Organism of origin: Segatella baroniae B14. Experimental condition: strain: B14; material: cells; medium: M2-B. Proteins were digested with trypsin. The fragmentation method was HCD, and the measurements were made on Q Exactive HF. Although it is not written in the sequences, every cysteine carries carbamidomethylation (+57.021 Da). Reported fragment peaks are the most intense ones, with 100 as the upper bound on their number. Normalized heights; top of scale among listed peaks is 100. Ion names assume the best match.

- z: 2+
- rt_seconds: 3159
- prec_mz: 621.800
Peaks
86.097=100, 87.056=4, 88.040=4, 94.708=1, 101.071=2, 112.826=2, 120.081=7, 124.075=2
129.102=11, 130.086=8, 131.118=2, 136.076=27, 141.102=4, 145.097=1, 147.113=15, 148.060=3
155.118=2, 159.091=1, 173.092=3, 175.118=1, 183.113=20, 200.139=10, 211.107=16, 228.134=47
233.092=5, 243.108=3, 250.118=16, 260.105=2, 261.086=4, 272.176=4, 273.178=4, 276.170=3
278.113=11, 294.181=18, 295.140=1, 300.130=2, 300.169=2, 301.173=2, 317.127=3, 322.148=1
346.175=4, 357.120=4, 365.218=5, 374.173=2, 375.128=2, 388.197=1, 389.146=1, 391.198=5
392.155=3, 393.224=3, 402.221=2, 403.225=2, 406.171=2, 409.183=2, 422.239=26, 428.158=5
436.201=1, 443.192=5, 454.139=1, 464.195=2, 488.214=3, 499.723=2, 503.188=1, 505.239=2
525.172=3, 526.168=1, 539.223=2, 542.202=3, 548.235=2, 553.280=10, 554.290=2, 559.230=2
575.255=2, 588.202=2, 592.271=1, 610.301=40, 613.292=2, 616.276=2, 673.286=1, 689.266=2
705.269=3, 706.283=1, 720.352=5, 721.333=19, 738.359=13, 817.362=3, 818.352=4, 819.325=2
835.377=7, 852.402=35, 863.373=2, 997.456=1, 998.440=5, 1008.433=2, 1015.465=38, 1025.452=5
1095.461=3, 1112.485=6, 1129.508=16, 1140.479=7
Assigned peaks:
86.097 → immonium L/I
87.056 → immonium N
101.071 → immonium Q
120.081 → immonium F
129.102 → y1-H2O
130.086 → y1-NH3
136.076 → immonium Y
147.113 → y1
200.139 → a2
211.107 → b2-NH3
228.134 → b2
243.108 → internal NQ
250.118 → internal NY-CO
260.105 → internal MGA
276.170 → y2-H2O
278.113 → internal NY
294.181 → y2
300.130 → internal NQG
317.127 → internal QGM
365.218 → y3
374.173 → b3-NH3
391.198 → b3
392.155 → internal NYN
406.171 → internal YNQ
422.239 → y4
488.214 → b4-NH3
499.723 → y9-NH3++
505.239 → b4
553.280 → y5
610.301 → y6
613.292 → parent-NH3++
616.276 → b5-NH3
721.333 → y7-NH3
738.359 → y7
835.377 → y8-NH3
852.402 → y8
998.440 → y9-NH3
1015.465 → y9
1112.485 → y10-NH3
1129.508 → y10
Rank 1: INYNQGMGAFK 0.99
Modified residues: none
Calculated monoisotopic mass: 1241.5863 Da
Bonds covered: 10 of 10
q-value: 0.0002